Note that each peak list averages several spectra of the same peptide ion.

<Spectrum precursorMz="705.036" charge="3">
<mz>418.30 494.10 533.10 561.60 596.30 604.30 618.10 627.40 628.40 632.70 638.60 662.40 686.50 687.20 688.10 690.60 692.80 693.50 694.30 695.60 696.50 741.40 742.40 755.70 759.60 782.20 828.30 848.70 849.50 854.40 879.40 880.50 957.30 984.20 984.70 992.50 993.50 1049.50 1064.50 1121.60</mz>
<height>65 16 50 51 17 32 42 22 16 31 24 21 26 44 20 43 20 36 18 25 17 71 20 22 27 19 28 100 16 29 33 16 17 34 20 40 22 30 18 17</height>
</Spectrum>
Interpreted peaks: 418.30 (y4), 533.10 (y5 or y10²⁺), 561.60 (y11²⁺), 596.30 (b5), 604.30 (y6), 618.10 (y12²⁺ or b18³⁺), 638.60 (y18³⁺), 687.20 (b13²⁺), 741.40 (y7), 742.40 (y7 M+1), 755.70 (b14²⁺), 759.60 (y15²⁺), 828.30 (y16²⁺), 848.70 (b16²⁺), 854.40 (y8), 879.40 (b8), 880.50 (b8 M+1), 957.30 (y18²⁺), 984.20 (b19²⁺), 992.50 (b9), 993.50 (b9 M+1), 1049.50 (b10), 1064.50 (y10), 1121.60 (y11)
First choice: AEEEHLGILGPLIHADVGDK, probability 0.99
PTMs: none
Molecular formula: C93H149N25O31

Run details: Sample origin: Rattus norvegicus. These are CID spectra. MS2 resolution: low (0.5 m/z tolerance).